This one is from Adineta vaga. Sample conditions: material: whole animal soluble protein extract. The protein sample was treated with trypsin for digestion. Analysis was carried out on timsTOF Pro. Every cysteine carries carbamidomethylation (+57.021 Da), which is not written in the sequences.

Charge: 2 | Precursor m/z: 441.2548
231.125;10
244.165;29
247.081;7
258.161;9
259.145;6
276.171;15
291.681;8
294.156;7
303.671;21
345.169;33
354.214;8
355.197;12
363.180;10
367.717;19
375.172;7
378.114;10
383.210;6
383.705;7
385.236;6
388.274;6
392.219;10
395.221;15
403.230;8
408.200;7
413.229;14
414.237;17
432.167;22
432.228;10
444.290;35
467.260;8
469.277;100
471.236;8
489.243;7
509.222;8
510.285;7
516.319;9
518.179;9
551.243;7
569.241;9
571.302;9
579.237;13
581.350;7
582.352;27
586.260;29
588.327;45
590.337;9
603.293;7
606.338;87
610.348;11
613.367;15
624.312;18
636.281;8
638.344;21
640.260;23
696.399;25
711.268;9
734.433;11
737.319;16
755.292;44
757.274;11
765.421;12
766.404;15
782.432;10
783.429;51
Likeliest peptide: FKHPQPK
Reliability: very strong, 98%
Modified residues: none
Formula: C42H64N12O9
Mass error: +3.5 ppm
Bonds covered: 5 of 6
Precursor neutral mass: 880.495 Da
Peak labels: 244.17 = y2, 469.28 = y4, 606.34 = y5, 303.67 = y5 2+, 734.43 = y6, 367.72 = y6 2+, 276.17 = b2, 413.23 = b3, 510.29 = b4, 638.34 = b5, 354.21 = y3-H2O, 355.20 = y3-NH3, 258.16 = b2-H2O, 259.15 = b2-NH3, 395.22 = b3-H2O, 385.24 = a3, 610.35 = a5, 363.18 = internal HPQ